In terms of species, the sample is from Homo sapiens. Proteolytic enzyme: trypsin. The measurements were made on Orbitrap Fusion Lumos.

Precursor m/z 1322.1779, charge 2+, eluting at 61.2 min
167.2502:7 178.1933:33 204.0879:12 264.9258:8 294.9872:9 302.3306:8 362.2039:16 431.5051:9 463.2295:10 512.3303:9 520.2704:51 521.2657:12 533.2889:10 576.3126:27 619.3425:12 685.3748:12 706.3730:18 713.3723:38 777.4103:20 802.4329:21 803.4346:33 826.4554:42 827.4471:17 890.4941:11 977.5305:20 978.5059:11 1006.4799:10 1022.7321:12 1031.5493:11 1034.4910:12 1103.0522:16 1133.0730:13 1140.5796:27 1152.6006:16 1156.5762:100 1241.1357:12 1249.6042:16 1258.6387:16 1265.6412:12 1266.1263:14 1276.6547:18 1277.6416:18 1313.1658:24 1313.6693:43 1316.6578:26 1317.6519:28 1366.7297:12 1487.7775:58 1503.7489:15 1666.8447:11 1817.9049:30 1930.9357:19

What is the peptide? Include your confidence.
- IPEVHHISQDPLHYSIASVSASQK (prob. 0.99)

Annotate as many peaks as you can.
mz,ion
362.2039,y3
520.2704,y5
619.3425,y6
706.3730,y7
777.4103,y8
890.4941,y9
977.5305,y10
1140.5796,y11
1277.6416,y12
1487.7775,y14
1817.9049,y17
1103.0522,y20 2+
1152.6006,y21 2+
1265.6412,y23 2+
576.3126,b5
713.3723,b6
826.4554,b7
1156.5762,b10
1366.7297,b12
1503.7489,b13
1666.8447,b14
1133.0730,b21-NH3 2+
685.3748,a6
1313.1658,precursor-H2O 2+
1313.6693,precursor-NH3 2+
463.2295,int(PEVH)